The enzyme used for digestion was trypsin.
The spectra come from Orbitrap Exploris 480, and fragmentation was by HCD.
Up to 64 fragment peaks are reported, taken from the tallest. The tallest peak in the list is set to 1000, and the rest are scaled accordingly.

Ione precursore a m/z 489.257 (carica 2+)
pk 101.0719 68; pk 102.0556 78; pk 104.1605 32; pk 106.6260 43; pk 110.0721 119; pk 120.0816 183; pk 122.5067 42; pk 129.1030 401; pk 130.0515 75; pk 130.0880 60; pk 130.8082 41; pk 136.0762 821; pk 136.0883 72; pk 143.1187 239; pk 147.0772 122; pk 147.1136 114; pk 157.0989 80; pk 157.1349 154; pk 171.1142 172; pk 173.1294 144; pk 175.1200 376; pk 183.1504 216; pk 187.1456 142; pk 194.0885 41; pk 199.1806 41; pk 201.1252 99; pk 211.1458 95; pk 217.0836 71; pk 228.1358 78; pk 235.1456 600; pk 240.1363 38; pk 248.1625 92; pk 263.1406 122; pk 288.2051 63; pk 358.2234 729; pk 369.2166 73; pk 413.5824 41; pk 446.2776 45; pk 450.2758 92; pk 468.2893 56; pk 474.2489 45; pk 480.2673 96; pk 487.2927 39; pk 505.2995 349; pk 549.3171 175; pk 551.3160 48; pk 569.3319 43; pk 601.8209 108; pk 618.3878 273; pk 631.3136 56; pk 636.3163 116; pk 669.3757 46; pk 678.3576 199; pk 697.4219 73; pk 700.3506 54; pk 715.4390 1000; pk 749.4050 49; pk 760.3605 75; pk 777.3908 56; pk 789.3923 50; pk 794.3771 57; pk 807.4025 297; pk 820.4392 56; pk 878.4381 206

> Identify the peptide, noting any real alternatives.
#1 VAEEGGFLR (confidence 0.99)

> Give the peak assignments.
* 102.0556 = imm E
* 120.0816 = imm F
* 143.1187 = a2
* 171.1142 = b2
* 175.1200 = y1
* 288.2051 = y2
* 549.3171 = y5
* 678.3576 = y6
* 789.3923 = y7-H2O
* 807.4025 = y7
* 878.4381 = y8

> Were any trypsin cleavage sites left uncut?
No.

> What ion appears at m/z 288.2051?
Peak m/z 288.2051 -> y2: the last 2 residues (LR), charge 1+.